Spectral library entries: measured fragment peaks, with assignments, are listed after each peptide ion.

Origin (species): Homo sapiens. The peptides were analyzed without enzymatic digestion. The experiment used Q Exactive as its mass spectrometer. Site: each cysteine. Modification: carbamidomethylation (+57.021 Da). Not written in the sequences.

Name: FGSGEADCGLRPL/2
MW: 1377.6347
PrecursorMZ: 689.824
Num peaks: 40
120.081 87 imm(F)
129.102 14
145.061 14 internal-GS
160.043 18
176.019 16
177.102 9 a2
178.053 100
187.072 18 internal-GE
201.088 9 internal-EA
205.097 41 b2
210.025 49
212.041 18
229.154 46 y2
234.024 29
260.041 27
292.131 9 b3
385.257 32 y3
479.568 11
480.210 14
488.083 13
555.358 22 y5
629.245 8
663.250 21
715.391 64 y6
816.422 9
830.417 82 y7
855.933 15
863.314 11
901.450 94 y8
910.120 10
919.628 9
946.433 9
1030.496 16 y9
1087.515 52 y10
1150.495 34 b11
1169.159 42
1174.545 31 y11
1184.906 11
1231.569 17 y12
1378.649 36
P(correct): 99%